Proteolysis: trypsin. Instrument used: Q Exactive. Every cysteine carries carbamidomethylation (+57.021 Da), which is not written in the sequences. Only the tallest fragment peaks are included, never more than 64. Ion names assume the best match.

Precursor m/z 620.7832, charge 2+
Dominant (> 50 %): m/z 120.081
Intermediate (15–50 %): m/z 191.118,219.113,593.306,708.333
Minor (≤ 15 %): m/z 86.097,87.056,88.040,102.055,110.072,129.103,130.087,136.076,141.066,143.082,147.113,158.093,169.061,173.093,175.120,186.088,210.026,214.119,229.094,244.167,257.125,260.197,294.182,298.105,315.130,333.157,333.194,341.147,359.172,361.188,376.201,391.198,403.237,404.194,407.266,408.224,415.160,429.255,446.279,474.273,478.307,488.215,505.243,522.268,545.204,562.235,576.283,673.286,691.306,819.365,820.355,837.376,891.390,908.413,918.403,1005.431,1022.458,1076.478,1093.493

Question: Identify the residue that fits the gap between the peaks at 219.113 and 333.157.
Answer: The two peaks differ by 114.044; this matches asparagine (N), residue mass 114.043.

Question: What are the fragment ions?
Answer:
F immonium 120.081
a2 191.118
y6 708.333
b2 219.113
y5 593.306
y7 837.376
internal AN 186.088
b3 333.157
internal AN-CO 158.093
N immonium 87.056
y8 908.413
y1-H2O 129.103
y9 1022.458
y4 522.268
y1 147.113
y7-H2O 819.365
y2 294.182
y3 408.224
y1-NH3 130.087
y10 1093.493
y6-NH3 691.306
internal ANA 257.125
y9-NH3 1005.431
y7-NH3 820.355
y3-NH3 391.198
b4 404.194
internal NAE 315.130
y4-NH3 505.243
internal NN 229.094
E immonium 102.055
internal N[Deamidated]ANN 415.160
a4 376.201
y8-NH3 891.390
y5-NH3 576.283

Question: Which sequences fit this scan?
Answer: FANAEN[Deamidated]ANNFK
Estimated probability: 99%